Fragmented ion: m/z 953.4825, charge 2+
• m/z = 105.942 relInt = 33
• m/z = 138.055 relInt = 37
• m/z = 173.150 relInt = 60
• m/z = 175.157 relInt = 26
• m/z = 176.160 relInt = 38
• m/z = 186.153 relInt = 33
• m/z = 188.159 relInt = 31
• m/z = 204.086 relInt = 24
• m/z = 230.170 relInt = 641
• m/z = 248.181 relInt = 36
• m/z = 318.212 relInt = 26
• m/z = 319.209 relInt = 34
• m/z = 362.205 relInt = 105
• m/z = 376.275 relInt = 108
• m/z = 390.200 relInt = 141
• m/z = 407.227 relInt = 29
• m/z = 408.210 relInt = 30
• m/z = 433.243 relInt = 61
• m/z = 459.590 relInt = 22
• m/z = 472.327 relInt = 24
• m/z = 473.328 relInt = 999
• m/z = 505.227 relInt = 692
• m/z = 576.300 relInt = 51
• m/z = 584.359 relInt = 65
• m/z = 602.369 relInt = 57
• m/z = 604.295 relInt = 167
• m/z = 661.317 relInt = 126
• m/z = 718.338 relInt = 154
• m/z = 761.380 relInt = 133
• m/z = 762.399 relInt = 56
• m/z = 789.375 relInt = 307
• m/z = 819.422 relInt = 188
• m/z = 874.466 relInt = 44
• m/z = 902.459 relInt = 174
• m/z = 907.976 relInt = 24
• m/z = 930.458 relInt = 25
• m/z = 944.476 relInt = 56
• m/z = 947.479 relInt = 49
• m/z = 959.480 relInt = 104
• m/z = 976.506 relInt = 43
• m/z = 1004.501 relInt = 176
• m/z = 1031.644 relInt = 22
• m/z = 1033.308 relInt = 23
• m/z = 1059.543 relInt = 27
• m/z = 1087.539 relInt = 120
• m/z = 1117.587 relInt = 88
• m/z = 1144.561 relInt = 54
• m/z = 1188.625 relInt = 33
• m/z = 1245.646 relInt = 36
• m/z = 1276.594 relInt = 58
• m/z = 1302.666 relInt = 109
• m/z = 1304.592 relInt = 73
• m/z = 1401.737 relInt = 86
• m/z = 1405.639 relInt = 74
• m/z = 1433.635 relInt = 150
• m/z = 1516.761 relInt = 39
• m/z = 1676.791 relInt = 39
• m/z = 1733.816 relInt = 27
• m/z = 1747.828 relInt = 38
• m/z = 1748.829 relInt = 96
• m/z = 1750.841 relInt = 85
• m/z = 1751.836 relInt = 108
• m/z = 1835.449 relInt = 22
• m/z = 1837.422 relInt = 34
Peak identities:
376.275  y1 +K[TMT6plex]
473.328  y2 +P
602.369  y3 +E
762.399  y4 +C[Carbamidomethyl]
819.422  y5 +G
947.479  y6 +Q
1004.501  y7 +G
1117.587  y8 +L
1188.625  y9 +A
1245.646  y10 +G
1302.666  y11 +G
1401.737  y12 +V
1516.761  y13 +D
390.200  b1 +[TMT6plex]-C[Carbamidomethyl]
505.227  b2 +D
604.295  b3 +V
661.317  b4 +G
718.338  b5 +G
789.375  b6 +A
902.459  b7 +L
959.480  b8 +G
1087.539  b9 +Q
1144.561  b10 +G
1304.592  b11 +C[Carbamidomethyl]
1433.635  b12 +E
584.359  y3-H2O
930.458  y6-NH3
362.205  a1
576.300  a3
761.380  a6
874.466  a7
1059.543  a9
1276.594  a11
1405.639  a12
944.476  prec-H2O^2+
230.170  whole tag
Leading candidate: [TMT6plex]-C[Carbamidomethyl]DVGGALGQGC[Carbamidomethyl]EPK[TMT6plex] (high)
Modifications: a TMT 6/10/11-plex tag on the N-terminus, carbamidomethylation on C1, carbamidomethylation on C11 and a TMT 6/10/11-plex tag on K14
Precursor error: +0.8 ppm
Share of listed intensity explained: 83%
From protein: Laminin subunit alpha-5 (Lama5, Q61001)
Position in protein: 836-849
Organism: Mus musculus
Order not shown by the fragments: none

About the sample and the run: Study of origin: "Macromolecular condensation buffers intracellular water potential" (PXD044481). Sample: Mus musculus. The sample: material: primary lung fibroblasts; tmt channels: control, hypoosmotic, hyperosmotic, low temperature, high temperature (duplicates) mixed in one run. The enzyme used for digestion was trypsin. Mass spectrometer: Q Exactive. Fragmentation method: HCD.